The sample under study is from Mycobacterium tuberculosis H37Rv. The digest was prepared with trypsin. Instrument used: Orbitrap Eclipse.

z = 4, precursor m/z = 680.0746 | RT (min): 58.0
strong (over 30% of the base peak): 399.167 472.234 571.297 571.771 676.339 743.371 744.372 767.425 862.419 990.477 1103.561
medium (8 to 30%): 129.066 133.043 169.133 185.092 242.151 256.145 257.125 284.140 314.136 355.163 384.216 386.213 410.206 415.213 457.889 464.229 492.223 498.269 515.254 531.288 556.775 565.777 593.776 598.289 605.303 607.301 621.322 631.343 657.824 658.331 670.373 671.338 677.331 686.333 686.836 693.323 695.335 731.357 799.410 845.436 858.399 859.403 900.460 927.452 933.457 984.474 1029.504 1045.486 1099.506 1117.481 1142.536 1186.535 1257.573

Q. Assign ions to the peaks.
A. imm(C(cam)) 133.04; b3 355.16; y7^2+ 384.22; y3 415.21; y8^2+ 464.23; y4 472.23; b4 492.22; b9^2+ 515.25; b10-H2O^2+ 556.78; b10^2+ 565.78; y5 571.30; y11^2+ 593.78; b11-H2O^2+ 607.30; PVVGHM internal 621.32; b12-H2O^2+ 657.82; a6 658.33; y6 670.37; b6 686.33; y14^2+ 693.32; b13^2+ 695.34; y7 767.43; b7 799.41; b17-H2O^2+ 858.40; b8 900.46; y8 927.45; y9 984.47; b9 1029.50; y10 1099.51; y11 1186.54; y12 1257.57

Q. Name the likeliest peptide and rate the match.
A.
- PEQHPPITETTTGAASN[+0.9840]GC[+57.0215]PVVGHMK (0.99)

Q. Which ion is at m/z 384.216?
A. The peak at m/z 384.216 is the ion y7^2+, which here means the last 7 residues (PVVGHMK), charge 2+.